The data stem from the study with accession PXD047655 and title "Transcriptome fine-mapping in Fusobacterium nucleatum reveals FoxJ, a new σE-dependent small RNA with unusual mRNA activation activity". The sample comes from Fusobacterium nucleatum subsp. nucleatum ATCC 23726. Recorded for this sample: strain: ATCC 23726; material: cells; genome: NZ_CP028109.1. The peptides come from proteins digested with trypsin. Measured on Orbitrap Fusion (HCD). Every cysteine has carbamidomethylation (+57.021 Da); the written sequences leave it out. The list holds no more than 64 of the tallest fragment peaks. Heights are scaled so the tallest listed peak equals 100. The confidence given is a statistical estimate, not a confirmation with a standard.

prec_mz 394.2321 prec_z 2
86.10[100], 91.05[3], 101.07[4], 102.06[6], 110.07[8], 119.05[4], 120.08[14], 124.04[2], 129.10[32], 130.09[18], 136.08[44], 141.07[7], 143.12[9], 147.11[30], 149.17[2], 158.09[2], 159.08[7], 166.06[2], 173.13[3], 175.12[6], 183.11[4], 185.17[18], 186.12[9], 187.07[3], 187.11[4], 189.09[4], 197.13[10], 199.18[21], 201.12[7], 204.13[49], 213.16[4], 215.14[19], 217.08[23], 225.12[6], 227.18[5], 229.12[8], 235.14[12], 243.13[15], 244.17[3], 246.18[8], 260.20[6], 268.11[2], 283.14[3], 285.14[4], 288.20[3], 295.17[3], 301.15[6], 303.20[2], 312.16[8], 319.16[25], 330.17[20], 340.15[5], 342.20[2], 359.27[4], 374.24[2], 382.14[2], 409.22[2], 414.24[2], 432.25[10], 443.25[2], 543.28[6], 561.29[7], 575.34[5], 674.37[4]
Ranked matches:
#1 ILELDGK (confidence 0.70)
#2 IIEIDGK (confidence 0.30)
The sequence fits with Ile and with Leu.
Precursor neutral mass: 786.450 Da
Peak labels (first sequence): 86.10 [imm. L/I] | 102.06 [imm. E] | 129.10 [y1-18] | 130.09 [y1-17] | 147.11 [y1] | 186.12 [y2-18] | 187.11 [y2-17] | 199.18 [a2] | 201.12 [int(LD-28)] | 204.13 [y2] | 215.14 [int(LE-28)] | 225.12 [int(LE-18)] | 227.18 [b2] | 229.12 [int(LD)] | 243.13 [int(LE)] | 301.15 [y3-18] | 319.16 [y3] | 414.24 [y4-18] | 432.25 [y4] | 543.28 [y5-18] | 561.29 [y5] | 674.37 [y6]